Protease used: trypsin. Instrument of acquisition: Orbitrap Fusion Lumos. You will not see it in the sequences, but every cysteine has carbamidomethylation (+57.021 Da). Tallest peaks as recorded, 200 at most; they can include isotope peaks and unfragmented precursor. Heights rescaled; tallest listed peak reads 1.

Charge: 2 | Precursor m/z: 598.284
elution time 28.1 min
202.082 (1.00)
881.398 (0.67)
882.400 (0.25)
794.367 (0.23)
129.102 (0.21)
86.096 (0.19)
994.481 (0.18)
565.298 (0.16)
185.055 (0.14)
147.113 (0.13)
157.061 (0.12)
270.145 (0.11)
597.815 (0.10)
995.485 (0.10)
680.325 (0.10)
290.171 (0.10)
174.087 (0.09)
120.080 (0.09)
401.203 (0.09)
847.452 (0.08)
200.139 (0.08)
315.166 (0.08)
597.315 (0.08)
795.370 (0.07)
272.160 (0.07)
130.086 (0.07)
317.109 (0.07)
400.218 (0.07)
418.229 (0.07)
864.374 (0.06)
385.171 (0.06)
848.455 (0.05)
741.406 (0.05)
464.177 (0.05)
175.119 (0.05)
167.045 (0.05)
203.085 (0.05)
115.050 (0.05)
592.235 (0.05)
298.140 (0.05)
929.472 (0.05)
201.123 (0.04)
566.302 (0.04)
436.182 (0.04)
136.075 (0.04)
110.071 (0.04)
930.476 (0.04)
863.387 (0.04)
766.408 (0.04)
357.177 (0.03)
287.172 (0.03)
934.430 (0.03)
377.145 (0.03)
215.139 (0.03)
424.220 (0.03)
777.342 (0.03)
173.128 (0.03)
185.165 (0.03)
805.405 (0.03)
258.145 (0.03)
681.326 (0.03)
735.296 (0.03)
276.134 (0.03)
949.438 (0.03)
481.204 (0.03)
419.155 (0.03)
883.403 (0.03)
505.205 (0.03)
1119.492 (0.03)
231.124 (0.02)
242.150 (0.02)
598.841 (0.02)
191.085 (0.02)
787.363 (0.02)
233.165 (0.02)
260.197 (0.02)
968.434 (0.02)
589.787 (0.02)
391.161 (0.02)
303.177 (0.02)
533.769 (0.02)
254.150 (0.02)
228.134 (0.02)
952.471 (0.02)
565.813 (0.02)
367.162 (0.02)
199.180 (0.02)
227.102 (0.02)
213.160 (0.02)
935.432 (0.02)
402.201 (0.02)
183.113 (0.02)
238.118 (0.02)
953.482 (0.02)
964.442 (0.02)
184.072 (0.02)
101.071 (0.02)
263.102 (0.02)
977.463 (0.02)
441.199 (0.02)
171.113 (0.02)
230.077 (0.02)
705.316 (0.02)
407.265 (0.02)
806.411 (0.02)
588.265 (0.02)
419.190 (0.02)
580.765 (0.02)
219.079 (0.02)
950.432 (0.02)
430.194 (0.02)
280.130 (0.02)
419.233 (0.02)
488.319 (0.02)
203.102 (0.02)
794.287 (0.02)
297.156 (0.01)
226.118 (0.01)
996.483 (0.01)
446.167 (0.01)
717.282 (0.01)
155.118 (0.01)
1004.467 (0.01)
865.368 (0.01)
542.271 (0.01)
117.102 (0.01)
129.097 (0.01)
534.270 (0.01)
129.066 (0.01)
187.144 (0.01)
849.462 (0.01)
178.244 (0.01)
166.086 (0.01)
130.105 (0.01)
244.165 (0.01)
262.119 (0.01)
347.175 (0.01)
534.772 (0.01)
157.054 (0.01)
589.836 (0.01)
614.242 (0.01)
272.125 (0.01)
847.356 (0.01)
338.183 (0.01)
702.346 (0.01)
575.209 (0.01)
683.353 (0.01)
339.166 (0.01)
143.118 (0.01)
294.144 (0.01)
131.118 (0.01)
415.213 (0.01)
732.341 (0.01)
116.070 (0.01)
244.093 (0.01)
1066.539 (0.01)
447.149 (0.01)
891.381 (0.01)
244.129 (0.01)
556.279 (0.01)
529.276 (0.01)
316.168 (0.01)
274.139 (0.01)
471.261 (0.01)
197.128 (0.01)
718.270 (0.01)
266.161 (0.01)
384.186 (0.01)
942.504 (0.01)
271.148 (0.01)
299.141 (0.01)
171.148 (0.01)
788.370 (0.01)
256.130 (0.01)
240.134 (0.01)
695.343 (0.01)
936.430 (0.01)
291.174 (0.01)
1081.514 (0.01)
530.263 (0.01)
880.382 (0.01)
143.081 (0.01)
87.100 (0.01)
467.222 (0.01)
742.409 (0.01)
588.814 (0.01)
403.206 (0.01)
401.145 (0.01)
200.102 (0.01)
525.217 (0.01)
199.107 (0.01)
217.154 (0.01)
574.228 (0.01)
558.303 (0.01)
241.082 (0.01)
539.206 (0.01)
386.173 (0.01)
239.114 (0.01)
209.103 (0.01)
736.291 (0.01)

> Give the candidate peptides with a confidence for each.
- SNISNDFQE(me)K, probability 90%

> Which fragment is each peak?
86.096: Imm-L/I, 87.100: Imm-L/I 13C, 101.071: Imm-Q, 120.080: Imm-F, 129.102: y1-18, 130.086: y1-17, 130.105: y1-18 13C, 147.113: y1, 173.128: int(IS-28), 174.087: a2, 183.113: int(IS-18), 184.072: b2-18, 185.055: b2-17, 200.139: int(NI-28), 201.123: int(IS), 202.082: b2, 203.085: b2 13C, 228.134: int(NI), 230.077: int(ND), 244.129: int(QE(me)-28), 263.102: int(DF), 272.125: int(QE(me)), 272.160: y2-18, 276.134: int(FQ), 287.172: a3, 290.171: y2, 291.174: y2 13C, 297.156: b3-18, 298.140: b3-17, 299.141: b3-17 13C, 315.166: b3, 316.168: b3 13C, 317.109: int(SND), 377.145: int(NDF), 384.186: b4-18, 385.171: b4-17, 386.173: b4-17 13C, 391.161: int(DFQ), 400.218: y3-18, 401.203: y3-17, 402.201: b4, 403.206: b4 13C, 418.229: y3, 419.190: int(FQE(me)), 419.233: y3 13C, 430.194: int(ISND), 441.199: y7^2+, 464.177: int(SNDF), 505.205: int(NDFQ), 565.298: y4, 566.302: y4 13C, 614.242: b6-17, 680.325: y5, 681.326: y5 13C, 777.342: y6-17, 794.367: y6, 795.370: y6 13C, 863.387: y7-18, 864.374: y7-17, 881.398: y7, 882.400: y7 13C, 883.403: y7 13C2, 977.463: y8-17, 994.481: y8, 995.485: y8 13C, 996.483: y8 13C2

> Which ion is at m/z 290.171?
m/z: 290.171 | Ion: y2 | Description: the last 2 residues (EK), charge 1+

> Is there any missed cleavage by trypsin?
Missed cleavages: none.

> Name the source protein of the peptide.
TonB-dependent receptor (CTM58_07905, A0A2M8TVP5), residues 799 to 808 (shared; other genes: 13).

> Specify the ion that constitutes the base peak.
m/z 202.082 corresponds to b2, i.e. the first 2 residues (SN), charge 1+.